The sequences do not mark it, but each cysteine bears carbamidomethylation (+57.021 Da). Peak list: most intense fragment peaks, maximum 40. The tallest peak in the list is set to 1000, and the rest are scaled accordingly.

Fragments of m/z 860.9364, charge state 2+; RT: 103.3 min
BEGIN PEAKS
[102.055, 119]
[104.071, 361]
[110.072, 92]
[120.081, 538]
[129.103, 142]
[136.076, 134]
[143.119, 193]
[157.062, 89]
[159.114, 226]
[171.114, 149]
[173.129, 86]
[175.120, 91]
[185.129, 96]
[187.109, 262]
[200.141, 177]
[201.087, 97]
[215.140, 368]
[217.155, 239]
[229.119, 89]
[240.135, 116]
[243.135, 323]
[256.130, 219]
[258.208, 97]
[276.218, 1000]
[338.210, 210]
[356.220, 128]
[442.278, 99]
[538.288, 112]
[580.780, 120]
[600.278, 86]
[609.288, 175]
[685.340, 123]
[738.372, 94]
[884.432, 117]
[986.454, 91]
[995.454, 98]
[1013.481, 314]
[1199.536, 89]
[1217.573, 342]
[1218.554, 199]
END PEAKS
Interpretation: ELLAEEAQEFGLSSVV (high, 90%)
Modifications: none; Chemical formula: C76H121N17O28; Theoretical neutral mass: 1719.8567 Da; Error: +0.9 ppm; Organism: Marchantia polymorpha; Measured neutral mass: 1719.858 Da; Stretches of unproven order: E1-L2, A4-E6, A7-Q8, F10-G11, L12-S14
Peak identities:
ion	m/z
a1+	102.055
immonium F	120.081
internal GL-CO	143.119
internal SV-CO	159.114
internal GL	171.114
internal LA	185.129
internal SV	187.109
internal AE	201.087
a2+	215.140
y2+	217.155
b2+	243.135
b3-H2O+	338.210
b3+	356.220
b5-H2O+	538.288
b6+	685.340
b7-H2O+	738.372
b8+	884.432
b9-H2O+	995.454
b9+	1013.481
b11+	1217.573

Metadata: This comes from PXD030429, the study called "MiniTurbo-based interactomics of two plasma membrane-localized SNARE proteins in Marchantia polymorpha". Taxon: Marchantia polymorpha. Proteins were proteolysed with trypsin. Fragmentation: HCD; instrument: Q Exactive.